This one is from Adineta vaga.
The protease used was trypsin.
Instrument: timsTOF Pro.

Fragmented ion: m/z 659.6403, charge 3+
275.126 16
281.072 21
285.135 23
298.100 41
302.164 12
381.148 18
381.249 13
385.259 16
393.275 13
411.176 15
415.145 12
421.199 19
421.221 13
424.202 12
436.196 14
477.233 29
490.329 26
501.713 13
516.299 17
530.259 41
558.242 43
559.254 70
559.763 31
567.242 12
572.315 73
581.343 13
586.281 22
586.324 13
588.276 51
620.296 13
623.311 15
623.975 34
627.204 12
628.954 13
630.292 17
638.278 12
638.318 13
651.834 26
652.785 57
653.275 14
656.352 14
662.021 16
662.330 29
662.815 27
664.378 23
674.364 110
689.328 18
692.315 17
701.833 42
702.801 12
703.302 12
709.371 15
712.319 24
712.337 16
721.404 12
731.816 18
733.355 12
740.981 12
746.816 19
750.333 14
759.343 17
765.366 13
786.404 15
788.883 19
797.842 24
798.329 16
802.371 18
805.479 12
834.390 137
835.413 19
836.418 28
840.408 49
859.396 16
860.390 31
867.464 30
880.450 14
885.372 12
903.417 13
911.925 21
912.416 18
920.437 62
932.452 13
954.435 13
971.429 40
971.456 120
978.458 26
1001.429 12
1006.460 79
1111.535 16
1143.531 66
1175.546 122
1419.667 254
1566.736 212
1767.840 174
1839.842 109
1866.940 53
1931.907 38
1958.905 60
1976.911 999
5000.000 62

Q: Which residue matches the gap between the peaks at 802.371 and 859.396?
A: Spacing 57.025 -> glycine (G), residue mass 57.021.

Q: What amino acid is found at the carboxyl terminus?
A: It is arginine (R).

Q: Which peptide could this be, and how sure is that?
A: HC[+57.0215]LFPFGFHC[+57.0215]TGMPIR
Confidence in the match: 0.99

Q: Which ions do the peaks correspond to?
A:
1976.911 → precursor+
1419.667 → y12+
1566.736 → y13+
834.390 → y7+
1175.546 → y10+
971.456 → y8+
674.364 → y6+
1839.842 → y15+
1006.460 → b8+
1143.531 → b9+
920.437 → y15++
588.276 → y10++
840.408 → y14++
558.242 → b4+
701.833 → y12-NH3++
298.100 → b2+
530.259 → a4+
559.763 → y9++
477.233 → y8-H2O++
586.281 → PFGFH internal
911.925 → y15-NH3++
421.199 → b7-H2O++
802.371 → b6+
516.299 → y4+
385.259 → y3+
859.396 → b7+
411.176 → b3+
656.352 → y6-H2O+
954.435 → y8-NH3+
703.302 → b11++ iso1
702.801 → b11++

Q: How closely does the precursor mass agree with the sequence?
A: The calculated m/z equals 659.6409; accordingly, the error equals -0.9 ppm.

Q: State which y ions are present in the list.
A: y3, y4, y6, y7, y8, y9, y10, y12, y13, y14 and y15.